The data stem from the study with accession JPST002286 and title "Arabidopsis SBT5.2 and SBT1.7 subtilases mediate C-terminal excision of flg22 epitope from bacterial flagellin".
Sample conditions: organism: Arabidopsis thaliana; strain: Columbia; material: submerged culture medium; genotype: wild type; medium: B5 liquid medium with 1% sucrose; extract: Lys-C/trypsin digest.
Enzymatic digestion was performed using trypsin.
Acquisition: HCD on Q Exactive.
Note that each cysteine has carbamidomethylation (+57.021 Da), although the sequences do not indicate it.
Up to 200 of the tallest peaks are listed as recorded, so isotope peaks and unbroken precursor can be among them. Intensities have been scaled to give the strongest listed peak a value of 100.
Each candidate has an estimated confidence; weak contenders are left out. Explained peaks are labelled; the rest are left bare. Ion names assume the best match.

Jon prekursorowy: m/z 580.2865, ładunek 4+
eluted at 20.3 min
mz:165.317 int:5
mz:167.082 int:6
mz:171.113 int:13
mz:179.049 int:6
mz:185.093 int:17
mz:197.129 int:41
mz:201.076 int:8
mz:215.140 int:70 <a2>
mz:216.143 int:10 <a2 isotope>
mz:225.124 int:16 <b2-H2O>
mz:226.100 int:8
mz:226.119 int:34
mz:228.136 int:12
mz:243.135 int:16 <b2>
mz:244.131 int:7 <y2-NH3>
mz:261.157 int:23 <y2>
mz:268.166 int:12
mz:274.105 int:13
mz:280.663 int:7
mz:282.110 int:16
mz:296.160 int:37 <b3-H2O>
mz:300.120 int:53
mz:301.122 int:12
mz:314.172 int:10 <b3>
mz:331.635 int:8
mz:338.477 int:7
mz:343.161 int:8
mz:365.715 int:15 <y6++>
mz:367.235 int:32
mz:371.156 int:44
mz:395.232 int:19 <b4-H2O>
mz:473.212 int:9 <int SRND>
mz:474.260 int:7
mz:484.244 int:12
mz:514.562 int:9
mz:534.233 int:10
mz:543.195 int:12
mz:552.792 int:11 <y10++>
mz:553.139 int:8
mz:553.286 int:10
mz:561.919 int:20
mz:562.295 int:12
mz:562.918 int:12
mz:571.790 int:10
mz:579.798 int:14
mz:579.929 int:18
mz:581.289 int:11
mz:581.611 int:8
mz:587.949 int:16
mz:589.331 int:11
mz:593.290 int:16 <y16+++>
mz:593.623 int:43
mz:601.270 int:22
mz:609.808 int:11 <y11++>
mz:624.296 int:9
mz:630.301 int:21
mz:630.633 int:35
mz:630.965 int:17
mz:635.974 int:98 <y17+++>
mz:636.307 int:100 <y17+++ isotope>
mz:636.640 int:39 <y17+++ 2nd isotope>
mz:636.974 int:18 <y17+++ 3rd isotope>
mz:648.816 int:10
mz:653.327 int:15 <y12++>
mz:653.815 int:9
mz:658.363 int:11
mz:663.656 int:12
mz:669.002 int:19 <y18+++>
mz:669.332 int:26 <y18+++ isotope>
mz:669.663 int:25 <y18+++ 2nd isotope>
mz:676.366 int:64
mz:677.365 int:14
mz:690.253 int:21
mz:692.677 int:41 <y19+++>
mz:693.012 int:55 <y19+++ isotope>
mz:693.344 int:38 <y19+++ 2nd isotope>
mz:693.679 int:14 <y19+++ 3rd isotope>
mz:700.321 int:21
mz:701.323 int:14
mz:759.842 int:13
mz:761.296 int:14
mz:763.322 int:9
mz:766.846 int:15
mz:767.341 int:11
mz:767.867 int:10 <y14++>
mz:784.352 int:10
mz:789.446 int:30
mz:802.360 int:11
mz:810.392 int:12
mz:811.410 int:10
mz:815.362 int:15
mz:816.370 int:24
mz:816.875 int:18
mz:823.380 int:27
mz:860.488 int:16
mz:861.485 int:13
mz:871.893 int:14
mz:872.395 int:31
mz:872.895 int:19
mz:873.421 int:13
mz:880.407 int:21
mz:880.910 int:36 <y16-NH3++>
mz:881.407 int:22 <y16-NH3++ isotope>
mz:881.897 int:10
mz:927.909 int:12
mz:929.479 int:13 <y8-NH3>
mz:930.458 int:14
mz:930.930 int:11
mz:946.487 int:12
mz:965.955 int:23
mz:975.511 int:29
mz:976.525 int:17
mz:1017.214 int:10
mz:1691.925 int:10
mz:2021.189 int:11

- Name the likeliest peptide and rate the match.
  1. ELAVQSRNDSNSATDREALNK	almost certain

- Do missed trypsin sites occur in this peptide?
  2, C-terminal to R7 and R16.

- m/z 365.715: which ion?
  The signal at m/z 365.715 is annotated y6++: the last 6 residues (REALNK), charge 2+.

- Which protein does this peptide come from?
  Flagellin (fliC, Q884Y7, Pseudomonas syringae), residues 94 to 114.

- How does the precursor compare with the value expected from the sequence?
  -3.8 ppm, based on a calculated m/z of 580.2887.